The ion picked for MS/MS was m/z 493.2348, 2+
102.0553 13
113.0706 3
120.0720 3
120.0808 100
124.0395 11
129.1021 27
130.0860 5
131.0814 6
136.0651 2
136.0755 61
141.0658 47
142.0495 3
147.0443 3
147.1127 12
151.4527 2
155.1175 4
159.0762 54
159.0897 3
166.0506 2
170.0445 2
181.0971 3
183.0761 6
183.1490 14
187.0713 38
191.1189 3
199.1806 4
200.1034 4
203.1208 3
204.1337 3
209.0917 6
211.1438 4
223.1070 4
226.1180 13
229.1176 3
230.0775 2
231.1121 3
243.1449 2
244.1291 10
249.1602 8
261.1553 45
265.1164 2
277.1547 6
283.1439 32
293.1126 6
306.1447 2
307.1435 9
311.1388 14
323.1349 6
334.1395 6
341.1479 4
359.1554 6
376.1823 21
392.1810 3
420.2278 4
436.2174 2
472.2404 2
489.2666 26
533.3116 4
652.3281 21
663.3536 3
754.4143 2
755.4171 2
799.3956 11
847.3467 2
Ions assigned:
  147.1127 y1
  261.1553 y2
  376.1823 y3
  489.2666 y4
  652.3281 y5
  799.3956 y6
  187.0713 b2
  334.1395 b3
  129.1021 y1-H2O
  130.0860 y1-NH3
  243.1449 y2-H2O
  244.1291 y2-NH3
  359.1554 y3-NH3
  472.2404 y4-NH3
  159.0762 a2
  306.1447 a3
  229.1176 internal-LD
  230.0775 internal-DN
  249.1602 internal-YL-CO
  277.1547 internal-YL
  283.1439 internal-FY-CO
  311.1388 internal-FY
  392.1810 internal-YLD
  102.0553 E immonium
  120.0808 F immonium
  136.0755 Y immonium
Top candidate: GEFYLDNK
Confidence in the match: 99%
Mods: none
Elemental formula: C45H64N10O15
Calculated mass: 984.4553 Da
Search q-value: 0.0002
Protein: Alpha-2-antiplasmin isoform X1 (LOC106567902, A0A1S3LQW1)
Location: 238-245
Protein's organism: Salmo salar
Stretches of unproven order: G1-E2

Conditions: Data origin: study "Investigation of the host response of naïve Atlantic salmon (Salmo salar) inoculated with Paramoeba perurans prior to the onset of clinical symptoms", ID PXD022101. Biological source: Salmo salar. Sample conditions: material: blood serum. The peptides come from proteins digested with trypsin. For these measurements the instrument was Q Exactive and fragmentation was done by HCD.